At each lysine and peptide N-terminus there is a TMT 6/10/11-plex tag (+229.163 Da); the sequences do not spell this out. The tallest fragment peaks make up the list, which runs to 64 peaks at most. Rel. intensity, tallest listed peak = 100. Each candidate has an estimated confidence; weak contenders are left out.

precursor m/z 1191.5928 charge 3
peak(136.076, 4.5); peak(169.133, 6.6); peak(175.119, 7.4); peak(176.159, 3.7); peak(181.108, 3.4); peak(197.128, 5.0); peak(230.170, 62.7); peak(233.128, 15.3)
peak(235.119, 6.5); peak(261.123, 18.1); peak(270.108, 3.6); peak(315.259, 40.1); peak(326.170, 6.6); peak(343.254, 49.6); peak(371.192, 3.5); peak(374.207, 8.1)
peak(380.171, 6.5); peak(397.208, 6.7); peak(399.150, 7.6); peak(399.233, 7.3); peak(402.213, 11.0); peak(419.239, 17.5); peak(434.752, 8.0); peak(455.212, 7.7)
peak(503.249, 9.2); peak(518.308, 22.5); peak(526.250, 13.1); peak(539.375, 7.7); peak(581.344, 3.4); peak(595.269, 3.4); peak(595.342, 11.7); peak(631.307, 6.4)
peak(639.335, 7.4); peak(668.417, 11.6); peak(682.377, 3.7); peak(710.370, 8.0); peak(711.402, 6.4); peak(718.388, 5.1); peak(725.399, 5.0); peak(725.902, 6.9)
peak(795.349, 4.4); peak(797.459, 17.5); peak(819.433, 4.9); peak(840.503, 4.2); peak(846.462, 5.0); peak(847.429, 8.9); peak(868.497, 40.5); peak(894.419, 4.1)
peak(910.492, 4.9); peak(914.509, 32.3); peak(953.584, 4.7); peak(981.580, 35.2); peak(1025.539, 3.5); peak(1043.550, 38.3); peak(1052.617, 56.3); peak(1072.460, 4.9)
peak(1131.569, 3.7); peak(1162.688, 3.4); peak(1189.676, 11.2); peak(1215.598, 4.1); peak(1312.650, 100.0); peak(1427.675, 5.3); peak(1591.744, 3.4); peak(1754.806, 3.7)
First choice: IPVEEALAHPYLEQYYDPGDEPVAEVPFR
Probability correct: 0.99
Chemical formula: C163[13C]4H243N36[15N]O50
Calculated monoisotopic mass: 3571.7714 Da
Backbone bonds with an ion: 20 of 28
Measured neutral mass: 3571.757 Da
Fragment ions: imm(Y) (136.08), int. PV-CO (169.13), y1 (175.12), int. PV (197.13), cleaved tag (230.17), int. PY-CO (233.13), int. HP (235.12), int. PY (261.12), int. DPG (270.11), a1 (315.26), int. PVE (326.17), b1 (343.25), int. LEQ (371.19), int. PYL (374.21), int. EPVA (397.21), int. PGDE (399.15), y3-NH3 (402.21), y3 (419.24), int. PVEE (455.21), int. PYLE (503.25), y4 (518.31), int. PVEEA (526.25), b3 (539.38), int. PGDEPV (595.27), b9++ (595.34), int. PYLEQ (631.31), int. PVEEAL (639.34), b4 (668.42), y6 (718.39), b11++ (725.40), b11++ M+1 (725.90), b5 (797.46), a6 (840.50), b13++ (846.46), b6 (868.50), b14++ (910.49), y8 (914.51), a7 (953.58), b7 (981.58), y9-H2O (1025.54), y9 (1043.55), b8 (1052.62), b9 (1189.68), y11 (1215.60), y12 (1312.65), y13 (1427.68)

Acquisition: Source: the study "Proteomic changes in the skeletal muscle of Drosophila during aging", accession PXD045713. The sample under study is from Drosophila melanogaster. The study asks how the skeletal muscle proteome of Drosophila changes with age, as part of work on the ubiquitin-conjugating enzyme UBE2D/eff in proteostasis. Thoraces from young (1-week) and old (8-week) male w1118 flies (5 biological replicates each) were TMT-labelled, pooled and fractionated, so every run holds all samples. The digest was prepared with trypsin. Recorded with HCD fragmentation (instrument: Orbitrap Fusion).